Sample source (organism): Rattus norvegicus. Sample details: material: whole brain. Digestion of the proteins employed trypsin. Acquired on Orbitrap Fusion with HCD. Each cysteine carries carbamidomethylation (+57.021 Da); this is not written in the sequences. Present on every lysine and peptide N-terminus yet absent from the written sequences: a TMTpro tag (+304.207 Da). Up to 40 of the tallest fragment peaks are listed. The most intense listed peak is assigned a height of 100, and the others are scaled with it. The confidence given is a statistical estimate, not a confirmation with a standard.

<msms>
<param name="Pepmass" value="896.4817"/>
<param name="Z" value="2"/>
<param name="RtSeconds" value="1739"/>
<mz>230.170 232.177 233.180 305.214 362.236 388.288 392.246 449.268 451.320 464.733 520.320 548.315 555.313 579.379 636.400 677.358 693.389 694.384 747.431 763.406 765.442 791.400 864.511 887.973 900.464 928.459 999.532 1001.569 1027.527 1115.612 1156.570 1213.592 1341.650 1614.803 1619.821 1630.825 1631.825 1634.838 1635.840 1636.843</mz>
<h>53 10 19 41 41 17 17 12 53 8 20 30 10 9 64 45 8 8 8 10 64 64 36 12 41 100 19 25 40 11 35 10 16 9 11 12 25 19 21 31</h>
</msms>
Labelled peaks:
451.320,y1 +K
579.379,y2 +Q
636.400,y3 +G
765.442,y4 +E
864.511,y5 +V
1001.569,y6 +H
1115.612,y7 +N
362.236,b1 +G
548.315,b2 +W
677.358,b3 +E
791.400,b4 +N
928.459,b5 +H
464.733,b5 2+
1027.527,b6 +V
1156.570,b7 +E
1213.592,b8 +G
1341.650,b9 +Q
747.431,y4-H2O
520.320,a2
763.406,a4
900.464,a5
999.532,a6
887.973,prec-NH3 2+
305.214,whole tag
Interpretation: GWENHVEGQK (prob. 99%)
Modified residues: only the fixed ones
Chemical formula: C67[13C]14H124N18[15N]4O23
Calculated monoisotopic mass: 1790.9561 Da
Mass error: -4.0 ppm
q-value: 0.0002
Measured neutral mass: 1790.949 Da
Residues the ladder does not order: none